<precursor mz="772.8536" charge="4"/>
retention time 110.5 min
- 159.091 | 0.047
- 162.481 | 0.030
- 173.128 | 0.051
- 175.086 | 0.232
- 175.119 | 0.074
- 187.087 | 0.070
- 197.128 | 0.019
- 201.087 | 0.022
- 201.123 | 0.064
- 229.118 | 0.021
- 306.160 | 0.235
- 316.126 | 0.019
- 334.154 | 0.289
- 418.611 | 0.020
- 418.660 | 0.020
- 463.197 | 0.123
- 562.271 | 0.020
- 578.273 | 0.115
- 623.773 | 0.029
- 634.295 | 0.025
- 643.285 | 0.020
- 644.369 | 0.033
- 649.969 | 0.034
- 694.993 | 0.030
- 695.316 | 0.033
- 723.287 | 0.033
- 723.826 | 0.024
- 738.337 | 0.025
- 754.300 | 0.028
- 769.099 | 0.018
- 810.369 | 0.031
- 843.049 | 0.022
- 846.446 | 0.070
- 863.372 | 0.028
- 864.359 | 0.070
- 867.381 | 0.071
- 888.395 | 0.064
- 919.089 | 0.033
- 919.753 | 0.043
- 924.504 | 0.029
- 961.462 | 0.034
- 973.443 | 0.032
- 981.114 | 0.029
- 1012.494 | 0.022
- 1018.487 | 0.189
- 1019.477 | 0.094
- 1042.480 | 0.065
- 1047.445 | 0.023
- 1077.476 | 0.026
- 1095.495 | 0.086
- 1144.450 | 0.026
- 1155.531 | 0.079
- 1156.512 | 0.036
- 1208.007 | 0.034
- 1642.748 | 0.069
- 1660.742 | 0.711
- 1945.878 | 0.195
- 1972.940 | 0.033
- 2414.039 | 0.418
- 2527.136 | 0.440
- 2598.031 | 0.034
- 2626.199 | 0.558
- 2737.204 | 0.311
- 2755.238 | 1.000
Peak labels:
175.119: y1
644.369: y5
846.446: y7
961.462: y8
1018.487: y9
1155.531: y10
578.273: y10 2+
1660.742: y15
888.395: y16 2+
1945.878: y18
973.443: y18 2+
694.993: y19 3+
2414.039: y22
2527.136: y23
843.049: y23 3+
2626.199: y24
2755.238: y25
919.089: y25 3+
981.114: y26 3+
334.154: b2
463.197: b3
562.271: b4
1642.748: y15-H2O
2737.204: y25-H2O
1156.512: b21-H2O 2+
306.160: a2
173.128: int IS-CO
201.123: int IS
229.118: int EV
316.126: int WE
643.285: int PTGSYH
159.091: imm(W)
Sequence: FWEVISDEHGIDPTGSYHGDSDLQLDR
Conf.: very strong, 99%
Mods: none | Elemental formula: C135H194N36O48 | Theoretical neutral mass: 3087.3846 Da | Precursor error: +0.2 ppm | Matched intensity: 80% | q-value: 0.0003 | Neutral mass: 3087.385 Da | Order taken from the database: S6-E8, G10-I11, P13-Y17, S21-D22, L23-D26

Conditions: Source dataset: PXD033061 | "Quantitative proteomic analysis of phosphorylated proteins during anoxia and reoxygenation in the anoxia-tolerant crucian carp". Species sampled: Carassius carassius. Conditions of this sample: material: brain; extract: phosphopeptides (TiO2 enrichment). The protease here was trypsin. Spectra were acquired on Q Exactive.